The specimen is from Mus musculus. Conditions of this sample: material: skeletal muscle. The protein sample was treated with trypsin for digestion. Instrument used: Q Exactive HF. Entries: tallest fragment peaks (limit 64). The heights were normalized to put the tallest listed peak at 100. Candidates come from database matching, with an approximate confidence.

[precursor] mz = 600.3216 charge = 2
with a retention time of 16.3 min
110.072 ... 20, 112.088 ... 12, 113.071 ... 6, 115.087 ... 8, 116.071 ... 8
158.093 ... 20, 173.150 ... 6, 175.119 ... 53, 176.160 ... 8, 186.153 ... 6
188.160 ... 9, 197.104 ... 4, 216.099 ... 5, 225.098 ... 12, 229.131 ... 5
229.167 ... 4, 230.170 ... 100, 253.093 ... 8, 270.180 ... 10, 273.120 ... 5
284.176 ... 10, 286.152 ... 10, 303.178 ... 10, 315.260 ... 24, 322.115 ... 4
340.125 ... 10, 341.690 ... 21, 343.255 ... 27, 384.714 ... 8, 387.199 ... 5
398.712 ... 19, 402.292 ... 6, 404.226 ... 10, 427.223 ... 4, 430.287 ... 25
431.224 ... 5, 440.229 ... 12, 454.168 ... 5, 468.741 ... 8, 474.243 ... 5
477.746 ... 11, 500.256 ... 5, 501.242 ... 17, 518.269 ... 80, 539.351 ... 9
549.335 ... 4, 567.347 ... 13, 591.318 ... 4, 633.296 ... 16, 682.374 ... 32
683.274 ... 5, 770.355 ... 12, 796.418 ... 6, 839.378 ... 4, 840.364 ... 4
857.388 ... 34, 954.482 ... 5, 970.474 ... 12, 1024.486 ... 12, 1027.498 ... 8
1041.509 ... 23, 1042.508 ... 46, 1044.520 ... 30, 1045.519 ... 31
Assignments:
  175.119 y1
  303.178 y3
  404.226 y4
  518.269 y5
  633.296 y6
  770.355 y7
  857.388 y8
  343.255 b1
  430.287 b2
  567.347 b3
  682.374 b4
  341.690 b4++
  796.418 b5
  398.712 b5++
  954.482 b7
  477.746 b7++
  158.093 y1-NH3
  229.131 y2-NH3
  286.152 y3-NH3
  387.199 y4-NH3
  500.256 y5-H2O
  501.242 y5-NH3
  839.378 y8-H2O
  840.364 y8-NH3
  549.335 b3-H2O
  440.229 b6-H2O++
  468.741 b7-H2O++
  315.260 a1
  402.292 a2
  539.351 a3
  591.318 precursor-H2O++
  197.104 SH-CO internal
  216.099 NT internal
  225.098 SH internal
  253.093 HD internal
  273.120 NTG internal
  322.115 SHD-H2O internal
  340.125 SHD internal
  454.168 SHDN internal
  110.072 immonium H
  112.088 immonium R-NH3
  230.170 cleaved tag
Putative IDs:
#1 (tmt)-LSHDNTGAR, probability 99%
PTMs: a TMT 6/10/11-plex tag on the N-terminus | Monoisotopic mass: 1198.6257 Da | Mass error: +2.4 ppm | Explained intensity: 73% | Backbone bonds with an ion: 8 of 8 | Protein's organism: Mus musculus